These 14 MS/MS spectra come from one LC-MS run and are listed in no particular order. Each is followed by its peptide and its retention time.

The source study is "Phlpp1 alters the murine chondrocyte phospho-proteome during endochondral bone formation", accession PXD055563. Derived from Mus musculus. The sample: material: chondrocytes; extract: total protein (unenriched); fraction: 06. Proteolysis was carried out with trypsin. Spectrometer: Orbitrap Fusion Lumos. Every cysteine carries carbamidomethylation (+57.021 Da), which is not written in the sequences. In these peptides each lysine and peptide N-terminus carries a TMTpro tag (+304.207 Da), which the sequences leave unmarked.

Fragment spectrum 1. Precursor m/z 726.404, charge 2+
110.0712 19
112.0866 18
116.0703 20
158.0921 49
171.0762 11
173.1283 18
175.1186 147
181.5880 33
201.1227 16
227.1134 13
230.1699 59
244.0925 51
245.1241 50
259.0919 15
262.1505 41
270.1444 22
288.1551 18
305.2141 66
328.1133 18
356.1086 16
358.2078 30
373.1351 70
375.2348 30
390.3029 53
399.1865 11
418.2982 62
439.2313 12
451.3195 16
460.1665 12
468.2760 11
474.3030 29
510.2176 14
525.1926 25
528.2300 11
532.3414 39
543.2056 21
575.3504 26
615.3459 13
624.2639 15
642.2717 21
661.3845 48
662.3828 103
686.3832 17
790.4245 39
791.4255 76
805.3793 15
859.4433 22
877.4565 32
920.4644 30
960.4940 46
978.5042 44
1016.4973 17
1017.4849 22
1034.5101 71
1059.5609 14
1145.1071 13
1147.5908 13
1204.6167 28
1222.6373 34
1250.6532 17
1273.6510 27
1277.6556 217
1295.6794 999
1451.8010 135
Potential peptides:
* INEESTVISR 0.99
Fragment annotation: y1 175.1186; precursor 1451.8010; y6 662.3828; y7 791.4255; y9 1034.5101; internal NEE 373.1351; intact tag 305.2141; b1 418.2982; a1 390.3029; y2-NH3 245.1241; y1-NH3 158.0921; b3 661.3845; b6-H2O 960.4940; b6 978.5042; y2 262.1505; b2 532.3414; b4 790.4245; b5 877.4565; y3 375.2348; y8 920.4644; y3-NH3 358.2078; y4 474.3030; y5 575.3504; y9-NH3 1017.4849; b5-H2O 859.4433; internal STV-H2O 270.1444; imm(R-NH3) 112.0866; internal STV 288.1551; y9-H2O 1016.4973; b7-H2O 1059.5609; internal NEES 460.1665
RT (min): 57.7

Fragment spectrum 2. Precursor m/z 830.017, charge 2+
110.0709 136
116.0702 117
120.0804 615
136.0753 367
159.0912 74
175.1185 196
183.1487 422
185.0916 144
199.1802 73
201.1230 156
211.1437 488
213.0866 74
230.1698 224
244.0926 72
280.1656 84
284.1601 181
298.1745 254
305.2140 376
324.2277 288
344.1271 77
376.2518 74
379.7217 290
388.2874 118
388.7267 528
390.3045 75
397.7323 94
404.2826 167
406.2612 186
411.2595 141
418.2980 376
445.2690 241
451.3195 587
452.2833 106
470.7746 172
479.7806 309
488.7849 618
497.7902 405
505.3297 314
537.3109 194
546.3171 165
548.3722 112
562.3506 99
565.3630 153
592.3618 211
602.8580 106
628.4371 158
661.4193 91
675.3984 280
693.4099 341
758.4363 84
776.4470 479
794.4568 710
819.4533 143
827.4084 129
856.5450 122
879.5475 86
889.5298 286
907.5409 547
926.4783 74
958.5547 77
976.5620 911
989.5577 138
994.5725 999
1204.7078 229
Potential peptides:
* TVSTTISPLLLIP 0.99
Fragment annotation: b7 994.5725; b7-H2O 976.5620; b5 794.4568; b6 907.5409; y2-H2O 211.1437; b5-H2O 776.4470; intact tag 305.2140; b4 693.4099; b2 505.3297; y3-H2O 324.2277; b6-H2O 889.5298; b4-H2O 675.3984; internal ISP 298.1745; b9 1204.7078; b3 592.3618; b1 406.2612; internal ISPL 411.2595; y1 116.0702; a6 879.5475; internal ISP-H2O 280.1656
RT (min): 132.1

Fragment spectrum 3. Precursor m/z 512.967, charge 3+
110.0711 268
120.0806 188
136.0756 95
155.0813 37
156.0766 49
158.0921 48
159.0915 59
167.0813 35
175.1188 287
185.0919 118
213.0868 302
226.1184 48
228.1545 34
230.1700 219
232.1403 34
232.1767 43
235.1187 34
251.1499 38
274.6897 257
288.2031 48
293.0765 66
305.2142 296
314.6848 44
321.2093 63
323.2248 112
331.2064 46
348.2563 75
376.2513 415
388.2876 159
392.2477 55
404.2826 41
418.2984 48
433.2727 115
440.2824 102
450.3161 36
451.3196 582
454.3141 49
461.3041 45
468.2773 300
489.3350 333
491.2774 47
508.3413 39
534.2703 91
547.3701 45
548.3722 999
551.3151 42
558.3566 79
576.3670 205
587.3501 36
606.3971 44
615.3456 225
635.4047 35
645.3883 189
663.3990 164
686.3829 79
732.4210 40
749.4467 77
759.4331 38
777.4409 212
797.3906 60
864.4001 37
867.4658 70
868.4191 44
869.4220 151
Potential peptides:
* ALSSNPDPK 0.99
Fragment annotation: y2 548.3722; y1 451.3196; b1 376.2513; b2 489.3350; internal PD 213.0868; intact tag 305.2142; y2++ 274.6897; b5 777.4409; b3 576.3670; b4-H2O 645.3883; b4 663.3990; internal PD-CO 185.0919; b3-H2O 558.3566; a5 749.4467; a1 348.2563; b5-H2O 759.4331; a4 635.4047
RT (min): 53.5

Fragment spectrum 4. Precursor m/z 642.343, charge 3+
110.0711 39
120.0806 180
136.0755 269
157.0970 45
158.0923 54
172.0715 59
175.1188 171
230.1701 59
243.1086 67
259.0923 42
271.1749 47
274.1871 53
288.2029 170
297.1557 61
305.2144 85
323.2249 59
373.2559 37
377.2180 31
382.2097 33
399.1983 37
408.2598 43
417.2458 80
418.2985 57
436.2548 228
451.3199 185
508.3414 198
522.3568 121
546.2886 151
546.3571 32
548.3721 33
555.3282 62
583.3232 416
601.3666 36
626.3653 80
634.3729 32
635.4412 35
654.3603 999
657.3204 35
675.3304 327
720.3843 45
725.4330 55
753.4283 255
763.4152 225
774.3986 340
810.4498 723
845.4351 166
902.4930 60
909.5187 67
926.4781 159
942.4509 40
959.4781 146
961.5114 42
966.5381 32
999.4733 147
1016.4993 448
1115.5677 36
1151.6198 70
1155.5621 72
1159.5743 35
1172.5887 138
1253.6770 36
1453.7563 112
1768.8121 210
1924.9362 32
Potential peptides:
* MFAVGVGNAVEEELR 0.99
Fragment annotation: b3 654.3603; b5 810.4498; y9 1016.4993; b2 583.3232; y6 774.3986; y5 675.3304; b4 753.4283; b1 436.2548; imm(F) 120.0806; y1 175.1188; y2 288.2029; y7 845.4351; y4 546.2886; y9-NH3 999.4733; y8 959.4781; y11 1172.5887; intact tag 305.2144; a3 626.3653; y3 417.2458; y11-NH3 1155.5621; b9 1151.6198; b6 909.5187; internal GNA 243.1086; a2 555.3282; internal GN 172.0715; a4 725.4330; y1-NH3 158.0923; y2-NH3 271.1749; internal VG 157.0970; a1 408.2598; internal EE 259.0923; y8-NH3 942.4509; y10 1115.5677; y5-H2O 657.3204; b7 966.5381
RT (min): 106.5

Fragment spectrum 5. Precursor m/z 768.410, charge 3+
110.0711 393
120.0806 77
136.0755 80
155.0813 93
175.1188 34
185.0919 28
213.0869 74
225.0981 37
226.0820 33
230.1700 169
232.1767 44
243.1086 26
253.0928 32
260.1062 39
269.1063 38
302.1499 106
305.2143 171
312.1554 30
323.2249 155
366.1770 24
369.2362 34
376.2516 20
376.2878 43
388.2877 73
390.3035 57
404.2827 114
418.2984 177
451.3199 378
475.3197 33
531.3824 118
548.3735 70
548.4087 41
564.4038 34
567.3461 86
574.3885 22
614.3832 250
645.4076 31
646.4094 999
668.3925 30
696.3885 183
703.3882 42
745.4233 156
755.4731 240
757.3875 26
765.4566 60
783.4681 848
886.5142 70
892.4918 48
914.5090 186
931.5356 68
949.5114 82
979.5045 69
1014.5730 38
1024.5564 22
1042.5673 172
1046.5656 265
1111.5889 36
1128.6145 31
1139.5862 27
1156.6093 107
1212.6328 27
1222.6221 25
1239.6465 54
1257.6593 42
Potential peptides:
* LLDHMQNTPGFMYK 0.99
Fragment annotation: b3 646.4094; b4 783.4681; imm(H) 110.0711; y1 451.3199; y6 1046.5656; y2 614.3832; a4 755.4731; b5 914.5090; b1 418.2984; b6 1042.5673; intact tag 305.2143; y3 745.4233; b2 531.3824; b7 1156.6093; internal PGF 302.1499; internal PG 155.0813; y5 949.5114; imm(Y) 136.0755; imm(F) 120.0806; a5 886.5142; b4-H2O 765.4566; a1 390.3035; b8-H2O 1239.6465; y4 892.4918; b8 1257.6593; internal MQ 260.1062; a6 1014.5730; internal HM 269.1063; internal DH-CO 225.0981; internal DH 253.0928; a7 1128.6145; b7-NH3 1139.5862; internal QN 243.1086; internal LDH 366.1770; b6-H2O 1024.5564
RT (min): 94.3

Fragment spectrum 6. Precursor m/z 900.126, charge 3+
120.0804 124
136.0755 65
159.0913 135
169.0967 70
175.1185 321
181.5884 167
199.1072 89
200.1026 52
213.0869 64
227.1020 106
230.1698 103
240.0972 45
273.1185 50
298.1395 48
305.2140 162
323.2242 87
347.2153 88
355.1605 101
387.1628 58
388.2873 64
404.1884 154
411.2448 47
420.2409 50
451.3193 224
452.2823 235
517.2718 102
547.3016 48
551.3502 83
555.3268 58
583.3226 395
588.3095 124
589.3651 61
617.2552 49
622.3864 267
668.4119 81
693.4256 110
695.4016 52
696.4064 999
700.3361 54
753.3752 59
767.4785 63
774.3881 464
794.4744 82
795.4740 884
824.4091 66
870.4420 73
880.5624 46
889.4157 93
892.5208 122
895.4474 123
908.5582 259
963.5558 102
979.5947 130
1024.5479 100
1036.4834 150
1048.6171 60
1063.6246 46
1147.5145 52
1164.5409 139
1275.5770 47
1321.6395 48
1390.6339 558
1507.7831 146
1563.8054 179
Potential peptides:
* FMLVLASNQPEQFDWAINDR 0.99
Fragment annotation: b3 696.4064; b4 795.4740; y11 1390.6339; y6 774.3881; b2 583.3226; y1 175.1185; b5 908.5582; b1 452.2823; intact tag 305.2140; y3 404.1884; y8 1036.4834; y9 1164.5409; imm(W) 159.0913; b6 979.5947; imm(F) 120.0804; y5 588.3095; internal PE 227.1020; y4 517.2718; internal QPE 355.1605; y7 889.4157; internal PE-CO 199.1072; a3 668.4119; a4 767.4785; b7-H2O 1048.6171; y3-NH3 387.1628; a2 555.3268; y9-NH3 1147.5145; y2-NH3 273.1185; internal PEQFD 617.2552; y10-H2O 1275.5770; a5 880.5624
Probable co-eluting peptide: FVAAQAAVAPAEELAFTDSLITR [z=3] - b2 551.3502; y5 589.3651; b3 622.3864; b4 693.4256; b6 892.5208; b7 963.5558
RT (min): 123.5

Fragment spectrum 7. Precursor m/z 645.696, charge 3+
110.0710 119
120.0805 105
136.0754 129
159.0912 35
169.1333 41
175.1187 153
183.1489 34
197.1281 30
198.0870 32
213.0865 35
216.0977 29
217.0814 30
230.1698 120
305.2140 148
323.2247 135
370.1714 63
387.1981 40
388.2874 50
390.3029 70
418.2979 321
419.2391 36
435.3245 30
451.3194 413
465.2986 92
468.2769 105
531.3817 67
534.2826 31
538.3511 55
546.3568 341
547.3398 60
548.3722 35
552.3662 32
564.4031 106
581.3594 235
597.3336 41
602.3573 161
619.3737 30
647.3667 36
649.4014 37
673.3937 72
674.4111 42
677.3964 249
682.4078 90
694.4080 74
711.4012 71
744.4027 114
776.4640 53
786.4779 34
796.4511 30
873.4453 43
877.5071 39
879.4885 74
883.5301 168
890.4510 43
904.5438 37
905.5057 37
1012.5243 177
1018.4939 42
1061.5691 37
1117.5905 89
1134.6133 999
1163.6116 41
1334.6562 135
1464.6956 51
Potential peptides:
* YITNTDVLEMK 0.99
Fragment annotation: y1 451.3194; b2 581.3594; b6 1012.5243; intact tag 305.2140; imm(Y) 136.0754; b1 468.2769; b3 682.4078; b5-H2O 879.4885; y3 711.4012; b4 796.4511
RT (min): 96.2

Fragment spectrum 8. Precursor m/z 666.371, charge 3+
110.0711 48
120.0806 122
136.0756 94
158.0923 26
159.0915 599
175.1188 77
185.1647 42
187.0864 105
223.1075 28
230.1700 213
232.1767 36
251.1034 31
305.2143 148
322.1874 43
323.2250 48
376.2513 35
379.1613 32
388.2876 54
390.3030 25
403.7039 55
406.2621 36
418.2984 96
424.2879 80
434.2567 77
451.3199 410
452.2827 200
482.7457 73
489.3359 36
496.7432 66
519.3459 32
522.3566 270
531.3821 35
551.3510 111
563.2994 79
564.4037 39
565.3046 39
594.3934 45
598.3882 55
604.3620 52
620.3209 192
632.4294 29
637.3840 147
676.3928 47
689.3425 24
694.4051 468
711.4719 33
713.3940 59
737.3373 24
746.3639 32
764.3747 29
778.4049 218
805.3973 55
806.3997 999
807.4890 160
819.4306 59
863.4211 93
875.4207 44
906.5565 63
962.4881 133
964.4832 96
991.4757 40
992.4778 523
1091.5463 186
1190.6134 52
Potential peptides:
* EEGWWVVIGDAK 0.99
Fragment annotation: b4 806.3997; imm(W) 159.0915; b5 992.4778; y4 694.4051; y1 451.3199; y2 522.3566; a4 778.4049; b3 620.3209; b6 1091.5463; y5 807.4890; intact tag 305.2143; y3 637.3840; a5 964.4832; b2 563.2994; b1 434.2567; y6 906.5565; b7 1190.6134; y4-H2O 676.3928; a1 406.2621
RT (min): 113.1

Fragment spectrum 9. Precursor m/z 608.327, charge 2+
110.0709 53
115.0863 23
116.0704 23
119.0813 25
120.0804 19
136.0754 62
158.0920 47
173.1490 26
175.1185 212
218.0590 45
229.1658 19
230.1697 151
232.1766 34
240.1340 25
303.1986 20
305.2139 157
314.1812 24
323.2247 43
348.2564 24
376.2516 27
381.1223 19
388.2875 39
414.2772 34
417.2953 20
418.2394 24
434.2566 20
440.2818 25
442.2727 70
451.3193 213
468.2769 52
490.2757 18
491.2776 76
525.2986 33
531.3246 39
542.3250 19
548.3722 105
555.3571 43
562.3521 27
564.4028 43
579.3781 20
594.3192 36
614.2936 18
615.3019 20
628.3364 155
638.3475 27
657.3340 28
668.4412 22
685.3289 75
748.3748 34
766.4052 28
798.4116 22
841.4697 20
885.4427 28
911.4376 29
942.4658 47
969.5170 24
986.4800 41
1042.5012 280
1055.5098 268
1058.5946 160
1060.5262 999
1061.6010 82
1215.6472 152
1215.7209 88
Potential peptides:
* YGCLSGVR 0.99
Fragment annotation: y1 175.1185; intact tag 305.2139; precursor 1215.6472; b3 685.3289; imm(Y) 136.0754; b1 468.2769; y1-NH3 158.0920; b6 942.4658; y5 531.3246; y7 748.3748; b2 525.2986; b5 885.4427; a3 657.3340; a1 440.2818; y4 418.2394; y3-NH3 314.1812; b4 798.4116
RT (min): 56.2

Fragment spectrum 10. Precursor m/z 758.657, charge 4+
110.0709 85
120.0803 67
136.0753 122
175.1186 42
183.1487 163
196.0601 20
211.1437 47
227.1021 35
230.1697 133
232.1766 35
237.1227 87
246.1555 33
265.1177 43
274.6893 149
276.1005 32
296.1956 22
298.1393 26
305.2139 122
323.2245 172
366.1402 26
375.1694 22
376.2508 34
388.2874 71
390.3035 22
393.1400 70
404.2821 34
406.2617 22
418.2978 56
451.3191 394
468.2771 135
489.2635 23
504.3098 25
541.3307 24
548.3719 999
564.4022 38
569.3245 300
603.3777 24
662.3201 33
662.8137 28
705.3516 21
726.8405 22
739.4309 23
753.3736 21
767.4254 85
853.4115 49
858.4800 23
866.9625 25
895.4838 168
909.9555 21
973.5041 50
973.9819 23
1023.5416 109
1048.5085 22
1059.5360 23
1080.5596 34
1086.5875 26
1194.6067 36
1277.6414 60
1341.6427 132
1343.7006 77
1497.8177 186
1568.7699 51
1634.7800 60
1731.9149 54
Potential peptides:
* YTPTQQGNM(ox)QVLVTYGGDPIPK 0.99
Fragment annotation: y2 548.3719; y1 451.3191; b2 569.3245; b5 895.4838; internal PI-CO 183.1487; y2++ 274.6893; b1 468.2771; b9 1341.6427; imm(Y) 136.0753; intact tag 305.2139; b6 1023.5416; internal TY-CO 237.1227; b4 767.4254; internal YGGD 393.1400; b9-CH4SO 1277.6414; b11 1568.7699; internal PI 211.1437; internal TY 265.1177; b8 1194.6067; b7 1080.5596; internal M(ox)Q 276.1005; a2 541.3307; a4 739.4309; internal M(ox)QV 375.1694
RT (min): 90.8

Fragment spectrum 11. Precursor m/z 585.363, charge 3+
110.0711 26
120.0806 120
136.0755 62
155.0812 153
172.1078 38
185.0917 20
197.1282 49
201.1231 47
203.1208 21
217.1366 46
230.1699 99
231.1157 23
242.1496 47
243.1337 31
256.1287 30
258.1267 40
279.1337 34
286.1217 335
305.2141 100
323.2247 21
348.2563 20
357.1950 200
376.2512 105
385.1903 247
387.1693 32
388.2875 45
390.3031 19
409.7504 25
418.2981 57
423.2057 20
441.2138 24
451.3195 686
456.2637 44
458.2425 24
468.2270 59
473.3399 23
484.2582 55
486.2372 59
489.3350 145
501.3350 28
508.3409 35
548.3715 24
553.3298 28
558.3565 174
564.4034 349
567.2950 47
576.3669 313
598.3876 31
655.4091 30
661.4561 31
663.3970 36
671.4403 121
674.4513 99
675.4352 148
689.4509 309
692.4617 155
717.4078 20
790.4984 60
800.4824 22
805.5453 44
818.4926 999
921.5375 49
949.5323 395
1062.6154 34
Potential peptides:
* ALSLEMIQLK 0.99
Fragment annotation: b5 818.4926; y1 451.3195; b6 949.5323; y2 564.4034; b3 576.3669; b4 689.4509; b3-H2O 558.3565; y3 692.4617; y3-NH3 675.4352; b2 489.3350; b4-H2O 671.4403; b1 376.2512; intact tag 305.2141; y3-H2O 674.4513; a5 790.4984; a6 921.5375; internal IQ 242.1496; internal LS 201.1231; y4 805.5453; b7 1062.6154; internal LE 243.1337; a4 661.4561; a3 548.3715; b5-H2O 800.4824; a1 348.2563
RT (min): 111.0

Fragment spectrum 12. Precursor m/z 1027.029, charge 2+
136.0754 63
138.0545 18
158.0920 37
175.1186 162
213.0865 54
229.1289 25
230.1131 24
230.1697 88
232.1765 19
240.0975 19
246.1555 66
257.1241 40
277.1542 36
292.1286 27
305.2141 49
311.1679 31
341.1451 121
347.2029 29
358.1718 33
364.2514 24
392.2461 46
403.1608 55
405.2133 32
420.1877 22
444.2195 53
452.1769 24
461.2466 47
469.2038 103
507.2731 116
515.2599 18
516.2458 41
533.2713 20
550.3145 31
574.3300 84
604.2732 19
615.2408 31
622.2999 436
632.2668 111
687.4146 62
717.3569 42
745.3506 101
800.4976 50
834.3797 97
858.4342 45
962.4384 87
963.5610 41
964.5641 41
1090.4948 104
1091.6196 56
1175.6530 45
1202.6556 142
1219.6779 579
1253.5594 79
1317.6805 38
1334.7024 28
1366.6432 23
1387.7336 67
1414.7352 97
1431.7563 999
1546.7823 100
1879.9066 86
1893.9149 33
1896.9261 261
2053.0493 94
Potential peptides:
* SDDPDQQYLILNTAR 0.99
Fragment annotation: y12 1431.7563; y10 1219.6779; b3 622.2999; y1 175.1186; y10-NH3 1202.6556; internal PDQ 341.1451; b2 507.2731; internal PDQQY 632.2668; b7 1090.4948; internal PDQQ 469.2038; internal PDQQYL 745.3506; y13 1546.7823; b5 834.3797; y12-NH3 1414.7352; precursor 2053.0493; b6 962.4384; y5 574.3300; b8 1253.5594; y2 246.1555; imm(Y) 136.0754; y6 687.4146; y9 1091.6196; internal DP 213.0865; y4-NH3 444.2195; y7 800.4976; intact tag 305.2141; y4 461.2466; b1 392.2461; y8 isotope 964.5641; y8 963.5610; internal QQ 257.1241; y11-NH3 1317.6805; y1-NH3 158.0920; internal YL 277.1542; internal QYL 405.2133; y3 347.2029; y11 1334.7024; internal QY 292.1286; y2-NH3 229.1289; a1 364.2514; b9 1366.6432; internal QQY 420.1877; internal QQYL 533.2713
RT (min): 81.0

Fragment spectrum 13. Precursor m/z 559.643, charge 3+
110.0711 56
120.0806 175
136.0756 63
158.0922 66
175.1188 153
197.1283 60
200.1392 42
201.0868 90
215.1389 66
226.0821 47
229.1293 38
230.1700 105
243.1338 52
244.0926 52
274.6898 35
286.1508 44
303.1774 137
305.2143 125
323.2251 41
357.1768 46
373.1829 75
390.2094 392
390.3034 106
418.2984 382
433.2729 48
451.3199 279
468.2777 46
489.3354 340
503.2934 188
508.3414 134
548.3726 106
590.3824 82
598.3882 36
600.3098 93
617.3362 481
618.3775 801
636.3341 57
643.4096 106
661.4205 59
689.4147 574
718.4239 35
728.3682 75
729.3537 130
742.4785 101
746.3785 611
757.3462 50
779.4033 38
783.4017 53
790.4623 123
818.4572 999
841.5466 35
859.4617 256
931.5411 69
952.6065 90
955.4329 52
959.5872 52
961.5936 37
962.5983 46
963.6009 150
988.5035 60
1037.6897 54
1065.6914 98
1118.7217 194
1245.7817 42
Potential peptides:
* IAEAEIENLSGAR 0.99
Fragment annotation: b5 818.4572; b3 618.3775; y7 746.3785; b4 689.4147; y6 617.3362; y4 390.2094; b1 418.2984; b2 489.3354; y8 859.4617; y5 503.2934; y1 175.1188; y3 303.1774; y7-NH3 729.3537; intact tag 305.2143; a5 790.4623; a1 390.3034; y6-NH3 600.3098; internal AE 201.0868; a3 590.3824; y4-NH3 373.1829; y7-H2O 728.3682; b6 931.5411; internal EI-CO 215.1389; y1-NH3 158.0922; y9 988.5035; a4 661.4205; internal EI 243.1338; internal EN 244.0926; internal EN-H2O 226.0821; internal IEN 357.1768; y3-NH3 286.1508; y2-NH3 229.1293
RT (min): 87.2

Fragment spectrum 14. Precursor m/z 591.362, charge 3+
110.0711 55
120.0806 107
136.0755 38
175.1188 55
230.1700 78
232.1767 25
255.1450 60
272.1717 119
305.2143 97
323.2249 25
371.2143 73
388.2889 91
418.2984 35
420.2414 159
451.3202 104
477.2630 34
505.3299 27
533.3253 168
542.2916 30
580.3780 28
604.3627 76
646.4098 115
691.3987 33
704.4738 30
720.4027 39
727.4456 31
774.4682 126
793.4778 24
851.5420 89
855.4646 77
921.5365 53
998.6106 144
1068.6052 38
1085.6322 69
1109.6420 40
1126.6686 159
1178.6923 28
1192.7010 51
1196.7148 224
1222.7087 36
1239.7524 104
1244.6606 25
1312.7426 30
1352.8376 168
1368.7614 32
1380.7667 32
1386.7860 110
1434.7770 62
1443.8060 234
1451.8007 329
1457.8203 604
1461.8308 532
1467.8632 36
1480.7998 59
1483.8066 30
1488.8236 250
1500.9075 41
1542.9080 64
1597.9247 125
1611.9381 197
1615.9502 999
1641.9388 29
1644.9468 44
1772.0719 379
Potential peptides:
* DLLQFFKPR 0.99
Fragment annotation: precursor 1772.0719; b2 533.3253; y8 1352.8376; y6 1126.6686; b1 420.2414; y5 998.6106; b4 774.4682; y2 272.1717; b3 646.4098; imm(F) 120.0806; y7 1239.7524; intact tag 305.2143; y4 851.5420; y2-NH3 255.1450; y1 175.1188; b5 921.5365; b7 1500.9075; y6-NH3 1109.6420; b6 1068.6052; internal FFK 727.4456; y3 704.4738; a2 505.3299
RT (min): 108.4